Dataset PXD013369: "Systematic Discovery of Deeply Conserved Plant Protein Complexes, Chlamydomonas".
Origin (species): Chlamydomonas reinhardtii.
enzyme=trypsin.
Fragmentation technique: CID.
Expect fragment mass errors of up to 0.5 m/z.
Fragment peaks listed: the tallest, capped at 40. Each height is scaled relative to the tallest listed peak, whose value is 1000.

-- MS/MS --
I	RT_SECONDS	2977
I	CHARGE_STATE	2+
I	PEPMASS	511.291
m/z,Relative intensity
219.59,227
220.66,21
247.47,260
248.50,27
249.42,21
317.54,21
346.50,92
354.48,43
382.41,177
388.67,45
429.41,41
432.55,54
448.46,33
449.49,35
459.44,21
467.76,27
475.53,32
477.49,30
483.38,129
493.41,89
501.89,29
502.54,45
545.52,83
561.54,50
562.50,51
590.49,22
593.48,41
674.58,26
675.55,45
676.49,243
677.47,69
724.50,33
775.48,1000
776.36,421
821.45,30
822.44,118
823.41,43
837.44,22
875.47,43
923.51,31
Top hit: FVVMLDGIK
Confidence in the match: 0.99
Molecular formula: C48H80N10O12S | Calculated monoisotopic mass: 1020.5678 Da | Matched intensity: 64% | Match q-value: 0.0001 | Source protein: CBM20 domain-containing protein (CHLRE_09g394547v5, A0A2K3DEF9) | Residues: 243-251 | Species: Chlamydomonas reinhardtii | Measured neutral mass: 1020.567 Da
Ions assigned: 317.54 y3, 432.55 y4, 545.52 y5, 676.49 y6, 775.48 y7, 247.47 b2, 346.50 b3, 477.49 b4, 590.49 b5, 875.47 b8, 459.44 b4-18, 449.49 a4, 562.50 a5, 502.54 precursor-18^2+, 677.47 y6 isotope, 776.36 y7 isotope